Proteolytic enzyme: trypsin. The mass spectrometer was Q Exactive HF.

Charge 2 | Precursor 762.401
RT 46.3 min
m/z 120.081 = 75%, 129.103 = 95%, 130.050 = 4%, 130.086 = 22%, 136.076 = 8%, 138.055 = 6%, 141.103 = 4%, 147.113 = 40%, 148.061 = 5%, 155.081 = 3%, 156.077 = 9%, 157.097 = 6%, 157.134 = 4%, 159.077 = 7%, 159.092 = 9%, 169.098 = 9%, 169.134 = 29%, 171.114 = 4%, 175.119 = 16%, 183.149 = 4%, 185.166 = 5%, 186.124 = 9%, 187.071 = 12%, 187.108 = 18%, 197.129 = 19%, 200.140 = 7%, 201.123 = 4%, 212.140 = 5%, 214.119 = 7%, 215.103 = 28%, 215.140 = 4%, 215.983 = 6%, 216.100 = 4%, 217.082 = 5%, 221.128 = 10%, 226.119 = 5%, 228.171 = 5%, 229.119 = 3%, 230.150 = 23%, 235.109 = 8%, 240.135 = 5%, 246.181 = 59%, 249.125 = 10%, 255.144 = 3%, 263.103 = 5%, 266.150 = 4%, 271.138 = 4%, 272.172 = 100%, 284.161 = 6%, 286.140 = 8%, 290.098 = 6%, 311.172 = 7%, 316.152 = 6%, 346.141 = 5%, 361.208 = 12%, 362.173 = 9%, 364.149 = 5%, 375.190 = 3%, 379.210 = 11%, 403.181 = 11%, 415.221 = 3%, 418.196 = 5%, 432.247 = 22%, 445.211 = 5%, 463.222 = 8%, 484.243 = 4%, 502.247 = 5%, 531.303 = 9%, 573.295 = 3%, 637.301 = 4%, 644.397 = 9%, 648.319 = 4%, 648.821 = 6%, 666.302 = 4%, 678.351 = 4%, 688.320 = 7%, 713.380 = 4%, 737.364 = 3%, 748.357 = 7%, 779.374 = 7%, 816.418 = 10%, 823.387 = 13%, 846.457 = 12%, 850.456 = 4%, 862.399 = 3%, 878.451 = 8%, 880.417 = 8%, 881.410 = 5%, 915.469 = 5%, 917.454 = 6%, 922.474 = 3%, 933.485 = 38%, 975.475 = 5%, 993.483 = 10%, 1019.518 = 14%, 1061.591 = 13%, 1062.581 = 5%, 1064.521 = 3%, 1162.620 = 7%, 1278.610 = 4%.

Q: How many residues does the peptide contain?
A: 14 amino acid residues.

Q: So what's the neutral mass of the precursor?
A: Result 1522.787 Da; calc: (m/z − 1.00728) × 2.

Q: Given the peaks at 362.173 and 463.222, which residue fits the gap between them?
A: The step is 101.049; threonine (T) has residue mass 101.048 and matches it.

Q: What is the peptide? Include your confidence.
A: VDFTKSSDLVADVK
Conf.: 99%

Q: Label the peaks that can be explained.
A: imm F (120.081); y(1)-18 (129.103); y(1)-17 (130.086); y(1) (147.113); a(2) (187.108); b(2) (215.103); y(2)-18 (228.171); y(2) (246.181); internal VAD (286.140); internal SSD (290.098); internal SDL (316.152); internal DFT-18 (346.141); y(3) (361.208); b(3) (362.173); internal DFT (364.149); internal SSDL (403.181); y(4)-17 (415.221); internal KSSD (418.196); y(4) (432.247); b(4)-18 (445.211); b(4) (463.222); y(10)(2+) (531.303); b(5)-18 (573.295); y(6) (644.397); b(6) (678.351); b(7)-17 (748.357); y(8) (846.457); b(8)-18 (862.399); b(8) (880.417); y(9)-18 (915.469); y(9) (933.485); b(9)-18 (975.475); b(9) (993.483); y(10) (1061.591); y(11) (1162.620); b(12) (1278.610)

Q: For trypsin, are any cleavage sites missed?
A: 1 missed: after K5.

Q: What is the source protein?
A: alcohol dehydrogenase (Aud_009648, A0A8E0R290, Aspergillus udagawae), residues 223 to 236; it is shared, with other genes numbering 3.

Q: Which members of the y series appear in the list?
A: y1, y2, y3, y4, y6, y8, y9, y10 and y11.

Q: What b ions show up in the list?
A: b2, b3, b4, b6, b8, b9 and b12.